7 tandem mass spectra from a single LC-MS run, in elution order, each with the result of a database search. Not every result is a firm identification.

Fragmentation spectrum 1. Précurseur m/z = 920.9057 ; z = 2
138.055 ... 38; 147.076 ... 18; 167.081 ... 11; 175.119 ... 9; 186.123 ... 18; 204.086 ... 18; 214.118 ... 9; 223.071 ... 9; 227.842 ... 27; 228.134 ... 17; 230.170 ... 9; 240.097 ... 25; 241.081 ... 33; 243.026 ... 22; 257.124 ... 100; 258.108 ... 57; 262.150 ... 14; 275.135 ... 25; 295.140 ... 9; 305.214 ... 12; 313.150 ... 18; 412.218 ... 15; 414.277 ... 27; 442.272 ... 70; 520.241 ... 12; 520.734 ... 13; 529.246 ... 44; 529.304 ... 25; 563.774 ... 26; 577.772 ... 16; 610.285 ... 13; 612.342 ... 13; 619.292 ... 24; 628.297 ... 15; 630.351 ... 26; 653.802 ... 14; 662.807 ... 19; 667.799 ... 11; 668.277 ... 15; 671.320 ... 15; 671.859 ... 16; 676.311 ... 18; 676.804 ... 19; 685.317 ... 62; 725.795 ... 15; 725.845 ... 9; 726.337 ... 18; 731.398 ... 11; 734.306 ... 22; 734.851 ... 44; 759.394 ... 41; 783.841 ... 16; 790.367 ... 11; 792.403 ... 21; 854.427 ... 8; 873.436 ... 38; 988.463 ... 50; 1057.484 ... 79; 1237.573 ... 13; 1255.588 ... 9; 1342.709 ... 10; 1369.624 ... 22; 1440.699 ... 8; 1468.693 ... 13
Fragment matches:
mz,ion
147.076,y_1 +Q
275.135,y_2 +Q
442.272,b_1 +(+304.21)-H
529.304,b_2 +S
630.351,b_3 +T
759.394,b_4 +E
873.436,b_5 +N
988.463,b_6 +D
734.306,b_10(2+)
783.841,b_11(2+) +V
257.124,y_2-H2O
258.108,y_2-NH3
612.342,b_3-H2O
1057.484,b_7-H3PO4
529.246,b_7-H3PO4(2+)
577.772,b_8-H3PO4(2+)
1255.588,b_9-H3PO4
628.297,b_9-H3PO4(2+)
668.277,b_9-H2O(2+)
1369.624,b_10-H3PO4
685.317,b_10-H3PO4(2+)
725.795,b_10-NH3(2+)
1468.693,b_11-H3PO4
734.851,b_11-H3PO4(2+)
414.277,a_1
731.398,a_4
186.123,internal NV-CO
214.118,internal NV
228.134,internal VQ
295.140,internal PTN-H2O
313.150,internal PTN
412.218,internal PTNV
305.214,intact tag
Likeliest peptide: (+304.21)-HSTENDS(+79.97)PTNVQQ - secure, 99%

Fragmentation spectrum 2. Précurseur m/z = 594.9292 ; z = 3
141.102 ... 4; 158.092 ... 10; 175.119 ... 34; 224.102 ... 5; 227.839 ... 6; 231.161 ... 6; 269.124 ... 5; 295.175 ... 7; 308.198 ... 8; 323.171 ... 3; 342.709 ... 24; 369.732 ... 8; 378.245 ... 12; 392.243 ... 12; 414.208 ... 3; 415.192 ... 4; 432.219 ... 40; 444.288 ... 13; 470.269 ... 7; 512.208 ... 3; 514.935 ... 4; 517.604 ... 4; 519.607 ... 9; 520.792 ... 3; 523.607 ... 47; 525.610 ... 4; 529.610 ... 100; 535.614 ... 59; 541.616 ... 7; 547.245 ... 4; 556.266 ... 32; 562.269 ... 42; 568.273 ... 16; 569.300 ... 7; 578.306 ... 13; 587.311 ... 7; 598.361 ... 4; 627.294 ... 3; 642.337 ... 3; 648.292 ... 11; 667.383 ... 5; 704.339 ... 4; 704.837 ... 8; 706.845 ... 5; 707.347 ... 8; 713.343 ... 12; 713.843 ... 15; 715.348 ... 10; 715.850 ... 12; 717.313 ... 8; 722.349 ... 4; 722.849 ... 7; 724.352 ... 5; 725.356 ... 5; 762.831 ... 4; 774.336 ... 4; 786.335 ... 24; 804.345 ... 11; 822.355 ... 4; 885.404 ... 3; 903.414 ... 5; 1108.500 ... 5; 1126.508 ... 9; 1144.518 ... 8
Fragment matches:
mz,ion
175.119,y_1 +R
432.219,y_3 +QE
547.245,y_4 +D
648.292,y_5 +T
231.161,b_1(2+) +(+304.21)-R
308.198,b_3(2+) +PG
158.092,y_1-NH3
414.208,y_3-H2O
415.192,y_3-NH3
717.313,y_6-H3PO4
804.345,y_7-H3PO4
903.414,y_8-H3PO4
598.361,b_3-NH3
342.709,b_4-H3PO4(2+)
392.243,b_5-H3PO4(2+)
627.294,b_9-H3PO4(2+)
562.269,parent-H3PO4(3+)
Likeliest peptide: (+304.21)-RPGS(+79.97)VSS(+79.97)TDQER - favoured, 80%; (+304.21)-RPGS(+79.97)VS(+79.97)STDQER - outside chance, 20%

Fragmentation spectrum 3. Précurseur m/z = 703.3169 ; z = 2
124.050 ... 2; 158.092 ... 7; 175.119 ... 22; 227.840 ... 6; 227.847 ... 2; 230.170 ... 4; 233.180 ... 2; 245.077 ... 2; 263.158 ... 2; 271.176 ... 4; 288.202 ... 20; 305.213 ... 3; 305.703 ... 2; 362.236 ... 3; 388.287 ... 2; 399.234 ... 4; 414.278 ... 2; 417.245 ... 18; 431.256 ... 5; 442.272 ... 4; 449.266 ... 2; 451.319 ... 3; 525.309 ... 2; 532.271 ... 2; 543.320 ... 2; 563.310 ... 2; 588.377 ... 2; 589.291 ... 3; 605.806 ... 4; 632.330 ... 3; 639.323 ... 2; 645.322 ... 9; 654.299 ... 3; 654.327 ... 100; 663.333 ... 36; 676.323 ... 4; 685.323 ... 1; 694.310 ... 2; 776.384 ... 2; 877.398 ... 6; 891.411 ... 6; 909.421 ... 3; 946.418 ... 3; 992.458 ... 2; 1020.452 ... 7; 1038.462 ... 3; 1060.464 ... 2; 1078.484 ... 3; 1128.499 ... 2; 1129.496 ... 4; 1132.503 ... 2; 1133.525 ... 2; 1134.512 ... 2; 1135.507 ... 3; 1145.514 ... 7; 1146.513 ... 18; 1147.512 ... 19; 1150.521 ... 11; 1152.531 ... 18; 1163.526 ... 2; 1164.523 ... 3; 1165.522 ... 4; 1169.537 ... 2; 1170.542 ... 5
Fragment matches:
mz,ion
175.119,y_1 +R
288.202,y_2 +L
417.245,y_3 +E
532.271,y_4 +D
589.291,y_5 +G
676.323,y_6 +S
362.236,b_1 +(+304.21)-G
449.266,b_2 +S
563.310,b_4 +GG
158.092,y_1-NH3
271.176,y_2-NH3
399.234,y_3-H2O
946.418,y_10-H3PO4
431.256,b_2-H2O
632.330,b_5-H3PO4
776.384,b_7-H3PO4
891.411,b_8-H3PO4
1020.452,b_9-H3PO4
654.327,parent-H3PO4(2+)
694.310,parent-H2O(2+)
245.077,internal DE
305.213,intact tag
Likeliest peptide: (+304.21)-GSGGS(+79.97)SGDELR - favoured, 80%; (+304.21)-GS(+79.97)GGSSGDELR - outside chance, 15%

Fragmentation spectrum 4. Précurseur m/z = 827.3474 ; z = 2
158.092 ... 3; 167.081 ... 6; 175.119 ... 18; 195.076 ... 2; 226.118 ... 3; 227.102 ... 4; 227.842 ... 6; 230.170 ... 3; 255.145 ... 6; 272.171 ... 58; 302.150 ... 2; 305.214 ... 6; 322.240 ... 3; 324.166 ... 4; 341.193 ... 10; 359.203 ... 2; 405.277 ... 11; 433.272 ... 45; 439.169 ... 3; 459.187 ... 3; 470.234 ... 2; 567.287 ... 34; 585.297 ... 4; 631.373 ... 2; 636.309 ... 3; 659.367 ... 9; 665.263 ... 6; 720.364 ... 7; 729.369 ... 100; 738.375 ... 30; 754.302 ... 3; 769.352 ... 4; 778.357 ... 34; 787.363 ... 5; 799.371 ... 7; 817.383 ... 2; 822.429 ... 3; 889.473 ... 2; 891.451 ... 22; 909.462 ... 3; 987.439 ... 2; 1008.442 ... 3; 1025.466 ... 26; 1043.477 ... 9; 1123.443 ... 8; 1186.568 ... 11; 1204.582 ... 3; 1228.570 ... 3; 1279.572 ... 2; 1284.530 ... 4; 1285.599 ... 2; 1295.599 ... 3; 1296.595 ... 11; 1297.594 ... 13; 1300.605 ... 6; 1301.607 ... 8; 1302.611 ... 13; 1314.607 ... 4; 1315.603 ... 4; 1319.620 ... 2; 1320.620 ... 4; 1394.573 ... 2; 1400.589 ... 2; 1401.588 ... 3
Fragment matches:
mz,ion
175.119,y_1 +R
272.171,y_2 +P
439.169,y_3 +S(+79.97)
665.263,y_5 +PE
433.272,b_1 +(+304.21)-Q
659.367,b_3 +PE
822.429,b_4 +Y
158.092,y_1-NH3
255.145,y_2-NH3
341.193,y_3-H3PO4
470.234,y_4-H3PO4
567.287,y_5-H3PO4
1123.443,y_9-H3PO4
891.451,b_5-H3PO4
405.277,a_1
631.373,a_3
778.357,parent-H3PO4(2+)
227.102,internal PE
305.214,intact tag
Likeliest peptide: (+304.21)-QPEYS(+79.97)PES(+79.97)PR - secure, 99%

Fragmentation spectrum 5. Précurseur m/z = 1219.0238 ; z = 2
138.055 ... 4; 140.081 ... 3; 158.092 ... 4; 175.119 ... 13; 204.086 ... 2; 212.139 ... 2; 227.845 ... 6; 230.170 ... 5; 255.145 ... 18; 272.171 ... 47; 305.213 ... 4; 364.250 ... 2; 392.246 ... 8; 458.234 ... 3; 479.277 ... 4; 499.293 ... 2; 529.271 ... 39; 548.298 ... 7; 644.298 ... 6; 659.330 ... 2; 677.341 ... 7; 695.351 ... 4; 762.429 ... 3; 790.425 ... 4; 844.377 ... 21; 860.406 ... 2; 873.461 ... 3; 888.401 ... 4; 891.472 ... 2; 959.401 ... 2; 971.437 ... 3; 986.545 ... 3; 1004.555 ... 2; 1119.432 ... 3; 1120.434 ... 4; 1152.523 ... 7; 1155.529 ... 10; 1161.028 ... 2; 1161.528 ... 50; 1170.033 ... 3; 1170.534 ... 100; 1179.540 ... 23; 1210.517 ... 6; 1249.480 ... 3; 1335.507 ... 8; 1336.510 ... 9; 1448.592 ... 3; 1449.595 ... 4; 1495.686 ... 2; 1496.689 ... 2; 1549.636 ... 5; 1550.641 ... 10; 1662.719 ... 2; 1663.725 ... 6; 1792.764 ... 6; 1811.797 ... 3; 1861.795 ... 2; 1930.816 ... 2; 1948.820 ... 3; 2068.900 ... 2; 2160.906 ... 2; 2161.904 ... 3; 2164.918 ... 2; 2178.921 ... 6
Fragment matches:
mz,ion
175.119,y_1 +R
272.171,y_2 +P
458.234,y_4 +GE
529.271,y_5 +A
644.298,y_6 +D
844.377,y_8 +AE
959.401,y_9 +D
1119.432,y_10 +C(+57.02)
1335.507,y_12 +SE
1448.592,y_13 +L
1549.636,y_14 +T
1662.719,y_15 +I
392.246,b_1 +(+304.21)-S
479.277,b_2 +S
888.401,b_5 +S(+79.97)EI
158.092,y_1-NH3
255.145,y_2-NH3
548.298,b_3-H3PO4
677.341,b_4-H3PO4
790.425,b_5-H3PO4
891.472,b_6-H3PO4
971.437,b_6-H2O
1004.555,b_7-H3PO4
1495.686,b_11-H3PO4
364.250,a_1
860.406,a_5
1170.033,parent-H3PO4(2+)
305.213,intact tag
1120.434,y_10 isotope
1336.510,y_12 isotope
1449.595,y_13 isotope
1496.689,b_11-H3PO4 isotope
Likeliest peptide: (+304.21)-SSS(+79.97)EITLSEC(+57.02)DAEDAGEPR - secure, 98%

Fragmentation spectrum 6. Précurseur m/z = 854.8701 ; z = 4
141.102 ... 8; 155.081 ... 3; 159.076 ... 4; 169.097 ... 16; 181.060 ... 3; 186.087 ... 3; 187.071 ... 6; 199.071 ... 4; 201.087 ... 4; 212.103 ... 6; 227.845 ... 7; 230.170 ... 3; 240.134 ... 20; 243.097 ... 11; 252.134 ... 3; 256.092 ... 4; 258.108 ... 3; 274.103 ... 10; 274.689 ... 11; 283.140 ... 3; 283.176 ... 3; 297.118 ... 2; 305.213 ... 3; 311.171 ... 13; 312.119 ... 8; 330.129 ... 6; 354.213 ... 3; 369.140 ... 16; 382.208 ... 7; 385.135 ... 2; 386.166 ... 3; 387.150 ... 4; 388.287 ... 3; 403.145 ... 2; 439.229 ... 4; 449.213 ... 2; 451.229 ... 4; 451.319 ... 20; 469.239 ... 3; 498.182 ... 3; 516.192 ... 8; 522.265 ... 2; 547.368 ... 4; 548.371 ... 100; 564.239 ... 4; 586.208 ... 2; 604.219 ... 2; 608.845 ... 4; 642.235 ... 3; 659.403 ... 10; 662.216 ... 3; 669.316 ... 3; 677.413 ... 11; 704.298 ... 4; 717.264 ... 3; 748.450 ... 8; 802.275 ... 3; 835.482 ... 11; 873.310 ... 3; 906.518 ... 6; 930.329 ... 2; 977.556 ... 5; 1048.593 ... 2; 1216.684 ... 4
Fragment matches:
mz,ion
451.319,y_1 +K(+304.21)
548.371,y_2 +P
274.689,y_2(2+)
677.413,y_3 +E
748.450,y_4 +A
835.482,y_5 +S
906.518,y_6 +A
977.556,y_7 +A
1048.593,y_8 +A
1216.684,y_10 +PA
608.845,y_10(2+)
243.097,b_2 +(+42.01)-AE
330.129,b_3 +S
387.150,b_4 +G
516.192,b_5 +E
717.264,b_8 +SGG
659.403,y_3-H2O
312.119,b_3-H2O
369.140,b_4-H2O
498.182,b_5-H2O
642.235,b_7-H2O
141.102,internal AP-CO
155.081,internal GP
159.076,internal AS
169.097,internal AP
186.087,internal GAG
187.071,internal GE
201.087,internal AE
212.103,internal GGP
240.134,internal APA
252.134,internal GPP
256.092,internal ESG-H2O
258.108,internal GAE
274.103,internal ESG
311.171,internal APAA
382.208,internal PAAAA
403.145,internal ESGE
469.239,internal PAAAAS
662.216,internal PPGS(+79.97)QD
305.213,intact tag
Likeliest peptide: (+42.01)-AESGESGGPPGS(+79.97)QDS(+79.97)AAGAEGAGAPAAAASAEPK(+304.21) - probable, 85%

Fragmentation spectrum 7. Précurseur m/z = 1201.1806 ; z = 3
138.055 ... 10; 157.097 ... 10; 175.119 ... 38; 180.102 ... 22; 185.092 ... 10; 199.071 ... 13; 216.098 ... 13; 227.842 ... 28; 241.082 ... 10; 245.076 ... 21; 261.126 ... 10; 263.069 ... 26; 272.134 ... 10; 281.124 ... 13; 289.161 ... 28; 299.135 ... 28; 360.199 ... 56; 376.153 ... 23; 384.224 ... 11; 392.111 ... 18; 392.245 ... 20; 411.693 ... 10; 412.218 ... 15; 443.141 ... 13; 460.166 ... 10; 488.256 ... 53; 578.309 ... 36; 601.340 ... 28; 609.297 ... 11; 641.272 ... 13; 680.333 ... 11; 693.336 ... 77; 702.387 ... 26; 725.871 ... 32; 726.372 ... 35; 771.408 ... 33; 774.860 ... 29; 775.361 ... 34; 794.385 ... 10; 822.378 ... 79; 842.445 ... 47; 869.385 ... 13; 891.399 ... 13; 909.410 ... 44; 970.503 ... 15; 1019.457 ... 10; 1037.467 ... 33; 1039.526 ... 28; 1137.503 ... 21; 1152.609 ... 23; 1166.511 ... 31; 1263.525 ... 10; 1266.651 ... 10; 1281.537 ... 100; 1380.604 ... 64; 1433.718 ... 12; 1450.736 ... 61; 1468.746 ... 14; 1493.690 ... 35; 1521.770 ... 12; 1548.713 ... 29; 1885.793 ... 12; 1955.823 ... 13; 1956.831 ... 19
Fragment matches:
mz,ion
175.119,y_1 +R
289.161,y_2 +N
360.199,y_3 +A
488.256,y_4 +Q
601.340,y_5 +L
702.387,y_6 +T
869.385,y_7 +S(+79.97)
392.245,b_1 +(+304.21)-S
578.309,b_3 +GE
693.336,b_4 +D
822.378,b_5 +E
909.410,b_6 +S
1037.467,b_7 +Q
1166.511,b_8 +E
1281.537,b_9 +D
1380.604,b_10 +V
1493.690,b_11 +L
1955.823,b_15
272.134,y_2-NH3
771.408,y_7-H3PO4
842.445,y_8-H3PO4
970.503,y_9-H3PO4
1137.503,y_10-H3PO4
1548.713,y_14-H3PO4
774.860,y_14-H3PO4(2+)
891.399,b_6-H2O
1019.457,b_7-H2O
1263.525,b_9-H2O
794.385,a_5
157.097,internal PS-CO
185.092,internal PS
216.098,internal SQ
245.076,internal ED
261.126,internal LM(+15.99)
263.069,internal M(+15.99)D
281.124,internal PSN-H2O
299.135,internal PSN
376.153,internal LM(+15.99)D
392.111,internal M(+15.99)DE
412.218,internal PSNL
460.166,internal DESQ
775.361,y_14-H3PO4(2+) isotope
1956.831,b_15 isotope
Likeliest peptide: (+304.21)-SGEDESQEDVLM(+15.99)DEAPSNLS(+79.97)QAS(+79.97)TLQANR - probable, 95%

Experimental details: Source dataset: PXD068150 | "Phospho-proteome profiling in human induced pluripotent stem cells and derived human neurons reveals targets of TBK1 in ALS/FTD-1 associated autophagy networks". This sample is of Homo sapiens origin. The sample: method: TMTpro 18-plex, Orbitrap HCD MS2. Proteins were subjected to digestion with trypsin. Fragmentation used: HCD.